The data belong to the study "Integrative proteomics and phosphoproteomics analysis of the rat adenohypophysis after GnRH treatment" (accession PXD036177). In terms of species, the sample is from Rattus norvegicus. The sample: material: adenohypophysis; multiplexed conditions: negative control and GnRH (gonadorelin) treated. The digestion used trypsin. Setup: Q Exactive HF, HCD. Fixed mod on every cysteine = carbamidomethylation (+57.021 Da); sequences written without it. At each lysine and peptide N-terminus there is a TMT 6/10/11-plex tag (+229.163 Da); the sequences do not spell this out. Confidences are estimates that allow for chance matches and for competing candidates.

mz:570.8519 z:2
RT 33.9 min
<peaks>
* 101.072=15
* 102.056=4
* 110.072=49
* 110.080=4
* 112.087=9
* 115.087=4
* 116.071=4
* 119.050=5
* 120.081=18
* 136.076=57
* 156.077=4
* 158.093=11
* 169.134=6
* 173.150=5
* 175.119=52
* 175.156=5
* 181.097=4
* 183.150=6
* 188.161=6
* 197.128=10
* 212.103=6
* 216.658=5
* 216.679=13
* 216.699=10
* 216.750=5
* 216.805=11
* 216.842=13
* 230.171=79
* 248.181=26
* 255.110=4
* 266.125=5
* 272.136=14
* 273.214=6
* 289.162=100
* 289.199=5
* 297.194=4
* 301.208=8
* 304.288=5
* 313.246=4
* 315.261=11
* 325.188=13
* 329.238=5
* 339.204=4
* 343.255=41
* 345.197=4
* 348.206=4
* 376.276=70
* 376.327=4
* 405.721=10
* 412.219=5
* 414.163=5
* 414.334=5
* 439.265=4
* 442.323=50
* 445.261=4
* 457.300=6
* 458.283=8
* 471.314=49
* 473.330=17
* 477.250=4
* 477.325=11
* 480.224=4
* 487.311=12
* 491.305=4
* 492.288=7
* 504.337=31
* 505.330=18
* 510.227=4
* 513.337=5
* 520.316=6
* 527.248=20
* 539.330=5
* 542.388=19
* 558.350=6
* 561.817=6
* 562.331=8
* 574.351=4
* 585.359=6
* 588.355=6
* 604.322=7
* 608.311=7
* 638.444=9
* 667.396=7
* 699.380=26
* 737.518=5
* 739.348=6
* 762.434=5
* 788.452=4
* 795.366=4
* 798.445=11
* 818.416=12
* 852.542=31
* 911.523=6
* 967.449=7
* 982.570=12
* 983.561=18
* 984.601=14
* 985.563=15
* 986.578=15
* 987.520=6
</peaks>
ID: LVPVVN[+0.9840]NR
Certainty: 99%
Could also be: none
Chemical formula: C48[13C]4H90N13[15N]O14
Identified fragments: 112.087 (imm. R-NH3), 158.093 (y1-NH3), 175.119 (y1), 230.171 (tag ion), 272.136 (y2-NH3), 289.162 (y2), 315.261 (a1), 343.255 (b1), 442.323 (b2), 638.444 (b4), 699.380 (y6), 737.518 (b5), 798.445 (y7), 852.542 (b6)